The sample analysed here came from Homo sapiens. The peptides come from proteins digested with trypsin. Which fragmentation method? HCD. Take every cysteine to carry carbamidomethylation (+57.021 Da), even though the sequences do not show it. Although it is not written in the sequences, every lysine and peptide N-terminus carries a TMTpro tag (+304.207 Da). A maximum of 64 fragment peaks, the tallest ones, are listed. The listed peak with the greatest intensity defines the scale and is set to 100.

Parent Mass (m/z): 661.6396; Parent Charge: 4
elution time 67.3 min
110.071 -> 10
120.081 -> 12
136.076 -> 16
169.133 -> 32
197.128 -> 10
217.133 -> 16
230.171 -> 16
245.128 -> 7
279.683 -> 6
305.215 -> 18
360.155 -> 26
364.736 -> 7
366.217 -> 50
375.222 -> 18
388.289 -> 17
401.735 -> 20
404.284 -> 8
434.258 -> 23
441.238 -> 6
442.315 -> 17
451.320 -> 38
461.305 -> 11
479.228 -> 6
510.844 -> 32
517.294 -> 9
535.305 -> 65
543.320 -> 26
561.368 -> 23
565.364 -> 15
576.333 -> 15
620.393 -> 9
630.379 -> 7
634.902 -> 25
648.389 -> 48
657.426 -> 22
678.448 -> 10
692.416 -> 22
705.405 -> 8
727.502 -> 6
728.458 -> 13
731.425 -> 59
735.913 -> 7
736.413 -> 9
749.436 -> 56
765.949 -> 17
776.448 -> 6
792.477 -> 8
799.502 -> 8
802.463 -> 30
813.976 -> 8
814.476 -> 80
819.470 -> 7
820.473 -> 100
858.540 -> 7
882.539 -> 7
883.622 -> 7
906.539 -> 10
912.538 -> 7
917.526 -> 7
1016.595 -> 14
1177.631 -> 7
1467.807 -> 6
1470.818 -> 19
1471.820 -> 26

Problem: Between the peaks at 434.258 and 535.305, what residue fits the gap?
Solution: The two peaks differ by 101.047; this matches threonine (T), residue mass 101.048.

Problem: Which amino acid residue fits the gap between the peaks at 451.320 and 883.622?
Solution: Delta = 432.302; match: lysine (K) with a TMTpro tag (residue mass 432.302).

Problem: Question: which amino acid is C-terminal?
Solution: K, lysine.

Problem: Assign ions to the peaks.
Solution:
imm H: 110.071
imm F: 120.081
internal PV-CO: 169.133
internal PV: 197.128
internal PF-CO: 217.133
internal PF: 245.128
whole tag: 305.215
internal PFD: 360.155
b1: 434.258
y2++: 442.315
y1: 451.320
y3++: 510.844
b2-H2O: 517.294
b2: 535.305
y8+++: 543.320
y4++: 561.368
a3: 620.393
b3-H2O: 630.379
y5++: 634.902
b3: 648.389
y6++: 692.416
b4-H2O: 731.425
b4: 749.436
y7++: 765.949
a5: 792.477
b5-H2O: 802.463
y8++: 814.476
b5: 820.473
y2: 883.622
y10++: 912.538
b6: 917.526
b7: 1016.595

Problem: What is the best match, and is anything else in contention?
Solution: ETITAPVPFDFTHKK
Est. probability: 0.99

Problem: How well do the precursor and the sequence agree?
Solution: The error is +1.5 ppm, given a calculated m/z of 661.6386.

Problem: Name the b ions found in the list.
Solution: b1, b2, b3, b4, b5, b6 and b7.

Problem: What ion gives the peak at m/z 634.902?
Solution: mz=634.902; ion=y5++; description=the last 5 residues (FTHKK), charge 2+